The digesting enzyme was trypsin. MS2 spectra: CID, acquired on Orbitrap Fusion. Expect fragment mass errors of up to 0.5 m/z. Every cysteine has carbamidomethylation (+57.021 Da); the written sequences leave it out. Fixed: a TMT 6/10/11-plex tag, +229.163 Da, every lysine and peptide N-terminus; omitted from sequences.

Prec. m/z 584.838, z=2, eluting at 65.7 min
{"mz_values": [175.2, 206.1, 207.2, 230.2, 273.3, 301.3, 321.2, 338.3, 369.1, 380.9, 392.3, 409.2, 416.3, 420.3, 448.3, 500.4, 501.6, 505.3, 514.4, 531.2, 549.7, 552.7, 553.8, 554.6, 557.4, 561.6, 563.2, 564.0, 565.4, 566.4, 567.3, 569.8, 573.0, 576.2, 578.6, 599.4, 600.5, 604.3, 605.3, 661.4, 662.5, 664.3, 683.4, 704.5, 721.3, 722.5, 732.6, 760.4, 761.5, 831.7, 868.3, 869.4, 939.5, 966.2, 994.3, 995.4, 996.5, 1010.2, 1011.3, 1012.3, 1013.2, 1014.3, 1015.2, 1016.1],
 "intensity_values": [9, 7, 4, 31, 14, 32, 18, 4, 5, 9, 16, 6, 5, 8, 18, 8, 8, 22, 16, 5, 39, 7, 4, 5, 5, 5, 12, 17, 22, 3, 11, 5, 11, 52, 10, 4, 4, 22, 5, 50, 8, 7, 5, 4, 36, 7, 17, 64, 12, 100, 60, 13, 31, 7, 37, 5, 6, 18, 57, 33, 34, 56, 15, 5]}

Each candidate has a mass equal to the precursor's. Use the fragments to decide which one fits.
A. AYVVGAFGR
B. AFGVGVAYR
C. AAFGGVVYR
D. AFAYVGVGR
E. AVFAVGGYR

(B)

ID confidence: 0.99
Annotation: 175.2 = y1, 273.3 = a1, 301.3 = b1, 321.2 = y2-NH3, 338.3 = y2, 392.3 = y3-NH3, 409.2 = y3, 420.3 = a2, 448.3 = b2, 505.3 = b3, 565.4 = y5, 566.4 = y5 iso1, 576.2 = prec-H2O^2+, 604.3 = b4, 605.3 = b4 iso1, 661.4 = b5, 662.5 = b5 iso1, 664.3 = y6, 721.3 = y7, 760.4 = b6, 761.5 = b6 iso1, 831.7 = b7, 868.3 = y8, 869.4 = y8 iso1, 994.3 = b8, 995.4 = b8 iso1